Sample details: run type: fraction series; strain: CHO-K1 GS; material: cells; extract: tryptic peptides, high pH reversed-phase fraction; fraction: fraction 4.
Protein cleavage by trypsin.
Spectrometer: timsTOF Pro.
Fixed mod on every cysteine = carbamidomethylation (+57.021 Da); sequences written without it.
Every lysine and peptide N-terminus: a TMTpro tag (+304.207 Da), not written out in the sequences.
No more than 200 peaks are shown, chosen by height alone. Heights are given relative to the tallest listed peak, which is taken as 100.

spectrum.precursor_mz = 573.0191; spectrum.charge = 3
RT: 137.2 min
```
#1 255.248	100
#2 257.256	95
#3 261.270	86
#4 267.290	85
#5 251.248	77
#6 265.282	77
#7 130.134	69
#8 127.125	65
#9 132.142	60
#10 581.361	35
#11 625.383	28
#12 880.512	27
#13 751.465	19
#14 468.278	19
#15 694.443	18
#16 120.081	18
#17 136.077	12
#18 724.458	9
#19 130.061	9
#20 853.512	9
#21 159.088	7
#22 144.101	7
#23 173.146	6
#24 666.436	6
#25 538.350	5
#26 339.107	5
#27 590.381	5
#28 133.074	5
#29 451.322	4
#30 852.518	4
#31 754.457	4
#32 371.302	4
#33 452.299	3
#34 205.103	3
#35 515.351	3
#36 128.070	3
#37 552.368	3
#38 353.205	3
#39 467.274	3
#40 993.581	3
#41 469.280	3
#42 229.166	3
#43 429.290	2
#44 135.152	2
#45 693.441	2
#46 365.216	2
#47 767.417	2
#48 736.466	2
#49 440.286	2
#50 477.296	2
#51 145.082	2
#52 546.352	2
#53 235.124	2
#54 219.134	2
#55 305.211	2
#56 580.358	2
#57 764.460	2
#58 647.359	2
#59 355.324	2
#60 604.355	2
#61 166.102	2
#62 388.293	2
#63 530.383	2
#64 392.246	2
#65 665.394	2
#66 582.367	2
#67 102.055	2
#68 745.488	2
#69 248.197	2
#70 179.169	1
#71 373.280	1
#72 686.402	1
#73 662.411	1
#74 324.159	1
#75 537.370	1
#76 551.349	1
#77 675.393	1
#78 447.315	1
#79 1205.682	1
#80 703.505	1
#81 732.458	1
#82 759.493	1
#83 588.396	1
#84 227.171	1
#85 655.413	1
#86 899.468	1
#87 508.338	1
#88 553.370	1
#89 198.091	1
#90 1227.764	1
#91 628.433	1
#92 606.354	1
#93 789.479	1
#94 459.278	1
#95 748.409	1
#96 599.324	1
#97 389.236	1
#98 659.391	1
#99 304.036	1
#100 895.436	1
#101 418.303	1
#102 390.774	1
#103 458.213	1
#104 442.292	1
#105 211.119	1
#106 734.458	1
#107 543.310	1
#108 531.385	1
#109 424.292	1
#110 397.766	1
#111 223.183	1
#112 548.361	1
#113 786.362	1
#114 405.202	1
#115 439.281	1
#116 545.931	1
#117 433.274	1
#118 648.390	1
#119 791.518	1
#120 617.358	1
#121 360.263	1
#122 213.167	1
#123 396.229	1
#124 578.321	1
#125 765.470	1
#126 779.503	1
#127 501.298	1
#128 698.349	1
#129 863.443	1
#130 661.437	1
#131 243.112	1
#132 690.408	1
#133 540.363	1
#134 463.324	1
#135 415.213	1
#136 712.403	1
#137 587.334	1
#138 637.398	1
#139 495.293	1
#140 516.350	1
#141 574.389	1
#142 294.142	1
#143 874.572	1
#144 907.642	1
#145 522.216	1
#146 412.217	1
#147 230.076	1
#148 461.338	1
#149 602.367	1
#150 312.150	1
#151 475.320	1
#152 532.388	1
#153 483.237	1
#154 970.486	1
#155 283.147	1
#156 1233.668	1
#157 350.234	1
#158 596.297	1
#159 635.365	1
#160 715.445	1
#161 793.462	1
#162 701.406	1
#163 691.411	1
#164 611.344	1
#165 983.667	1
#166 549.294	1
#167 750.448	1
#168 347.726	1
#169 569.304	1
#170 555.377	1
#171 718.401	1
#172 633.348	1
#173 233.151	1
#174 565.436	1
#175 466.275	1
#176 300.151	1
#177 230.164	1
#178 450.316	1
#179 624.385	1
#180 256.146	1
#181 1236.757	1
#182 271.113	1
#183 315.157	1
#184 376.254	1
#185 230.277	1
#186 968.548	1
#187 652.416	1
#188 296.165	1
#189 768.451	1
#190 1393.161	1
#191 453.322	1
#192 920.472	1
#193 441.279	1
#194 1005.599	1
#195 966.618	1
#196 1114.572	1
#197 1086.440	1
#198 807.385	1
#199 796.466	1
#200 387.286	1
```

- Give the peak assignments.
  102.055	imm. E
127.125	reporter
130.134	reporter
132.142	reporter
135.152	reporter
136.077	imm. Y
440.286	a1
451.322	y1
468.278	b1
469.280	b1+i
538.350	y2
581.361	b2
582.367	b2+i
625.383	y3
694.443	b3
724.458	y4
751.465	b4
852.518	a5
880.512	b5
993.581	b6
1005.599	y7-18

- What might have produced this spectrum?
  {"YLIGELVSSK": 0.99}

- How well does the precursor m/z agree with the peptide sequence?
  Theoretical m/z = 573.0179, thus error = +2.1 ppm.

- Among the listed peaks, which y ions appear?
  y1, y2, y3 and y4.